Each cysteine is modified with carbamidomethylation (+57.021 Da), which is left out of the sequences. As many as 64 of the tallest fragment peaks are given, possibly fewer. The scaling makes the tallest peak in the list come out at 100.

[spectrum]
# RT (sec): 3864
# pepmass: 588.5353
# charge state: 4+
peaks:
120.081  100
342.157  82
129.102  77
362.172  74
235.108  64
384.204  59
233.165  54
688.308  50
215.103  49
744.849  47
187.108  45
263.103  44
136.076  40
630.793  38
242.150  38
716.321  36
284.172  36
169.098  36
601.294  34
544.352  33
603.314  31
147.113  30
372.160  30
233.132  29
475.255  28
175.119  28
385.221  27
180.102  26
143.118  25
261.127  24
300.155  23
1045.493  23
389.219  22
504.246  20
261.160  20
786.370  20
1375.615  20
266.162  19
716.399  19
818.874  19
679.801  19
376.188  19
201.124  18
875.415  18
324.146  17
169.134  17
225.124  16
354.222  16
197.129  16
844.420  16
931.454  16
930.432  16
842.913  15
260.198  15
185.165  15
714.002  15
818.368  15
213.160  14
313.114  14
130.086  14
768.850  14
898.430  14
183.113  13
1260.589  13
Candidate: VDFLQLM(+15.99)IDSQNSKDSETHK, probability 99%
Chemical formula: C99H159N27O37S; Calculated monoisotopic mass: 2350.1111 Da; Error: +0.4 ppm; Bonds covered: 16 of 19; Taxon: Homo sapiens; Measured neutral mass: 2350.112 Da
What each peak is:
  120.081 imm(F)
  129.102 y1-H2O
  130.086 y1-NH3
  147.113 y1
  187.108 a2
  215.103 b2
  233.132 int. LM(+15.99)-CO
  233.165 int. FL-CO
  235.108 int. DF-CO
  242.150 int. LQ
  261.127 int. LM(+15.99)
  261.160 int. FL
  263.103 int. DF
  266.162 y2-H2O
  284.172 y2
  362.172 b3
  376.188 int. DFL
  385.221 y3
  389.219 int. FLQ
  475.255 b4
  504.246 int. DFLQ
  601.294 y5
  603.314 b5
  630.793 y11++
  679.801 y12-NH3++
  688.308 y12++
  716.321 y6
  716.399 b6
  744.849 y13++
  786.370 y14-CH4SO++
  818.368 y14++
  818.874 y14++ iso1
  844.420 y7
  930.432 y16-NH3++
  931.454 y8
  1045.493 y9
  1260.589 y11
  1375.615 y12

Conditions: This sample is of Homo sapiens origin. Sample conditions: clinical group: histologically normal; time: fetal; material: liver; extract: basic reversed-phase peptide fractionation; method: basic reversed-phase fractionation, LTQ Orbitrap Elite; fraction: 20. Proteolysis: trypsin. Peptide fragmentation: HCD.